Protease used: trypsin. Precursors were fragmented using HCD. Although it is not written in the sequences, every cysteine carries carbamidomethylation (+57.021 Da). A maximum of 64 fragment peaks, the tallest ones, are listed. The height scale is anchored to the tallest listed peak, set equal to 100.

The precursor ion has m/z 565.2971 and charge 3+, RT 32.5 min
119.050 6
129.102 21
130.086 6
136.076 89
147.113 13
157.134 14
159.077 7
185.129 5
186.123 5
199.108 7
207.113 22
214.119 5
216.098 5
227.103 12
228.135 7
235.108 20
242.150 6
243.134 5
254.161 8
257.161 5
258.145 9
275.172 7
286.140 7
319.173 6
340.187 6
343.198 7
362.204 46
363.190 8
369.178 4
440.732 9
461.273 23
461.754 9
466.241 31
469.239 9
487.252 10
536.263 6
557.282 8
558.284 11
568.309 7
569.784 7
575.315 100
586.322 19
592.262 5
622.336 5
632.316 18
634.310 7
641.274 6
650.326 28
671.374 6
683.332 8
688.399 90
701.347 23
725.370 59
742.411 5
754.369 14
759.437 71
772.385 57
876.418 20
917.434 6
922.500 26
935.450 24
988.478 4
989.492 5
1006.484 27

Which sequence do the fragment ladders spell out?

The precursor ion (m/z 565.2971, charge 3+) has a neutral mass of 1692.869 Da.

The y ladder begins at 19.018 (water plus a proton) and is read from the C-terminus:
y1 147.113: +128.095 = K
y2 275.172: +128.059 = Q
y3 362.204: +87.032 = S
y4 461.273: +99.069 = V
y5 575.315: +114.042 = N
y6 688.399: +113.084 = L/I
y7 759.437: +71.038 = A
y8 922.500: +163.063 = Y
From the final y ion to the whole peptide (MH+): 771.38 = a stretch that the mass alone does not identify

b series, read from the N-terminus, beginning at a proton (1.007):
b ion 343.198: +342.191 = a gap, perhaps R + W
b ion 487.252: +144.054 = a gap, perhaps G + S
b ion 586.322: +99.070 = V
b ion 701.347: +115.025 = a gap consistent with D
b ion 772.385: +71.038 = A
b ion 935.450: +163.065 = Y
b ion 1006.484: +71.034 = A

The steps fix [342.191][144.054]V[115.025]AYALNVSQK, where a mass stands for residues that they leave open. L stands for leucine or isoleucine, which have the same mass.

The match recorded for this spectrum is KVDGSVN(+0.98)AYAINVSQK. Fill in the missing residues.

The gap of 342.191 is KVD, calculated 342.190.
The gap of 144.054 is GS, calculated 144.053.
The gap of 115.025 is N(+0.98), calculated 115.027.
Calculated mass 1692.868 Da; observed 1692.869 Da.

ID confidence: 99%
Fragment annotation: y5 at 575.315, y6 at 688.399, immonium Y at 136.076, y7 at 759.437, b8 at 772.385, y3 at 362.204, b10 at 1006.484, y8 at 922.500, b9 at 935.450, y4 at 461.273, b7 at 701.347, AY-CO internal at 207.113, y1-H2O at 129.102, AY internal at 235.108, b6 at 586.322, b8-H2O at 754.369, AI-CO internal at 157.134, y1 at 147.113, y5-NH3 at 558.284, b5 at 487.252, y8^2 at 461.754, b5-H2O at 469.239, y2-NH3 at 258.145, b7-H2O at 683.332, y2 at 275.172, b3 at 343.198, IN internal at 228.135, b6-H2O at 568.309, VN(+0.98)A internal at 286.140, y1-NH3 at 130.086, b9-H2O at 917.434, y6-NH3 at 671.374, SQ internal at 216.098, AI internal at 185.129, NV-CO internal at 186.123, NV internal at 214.119, y7-NH3 at 742.411, y2-H2O at 257.161, b10-H2O at 988.478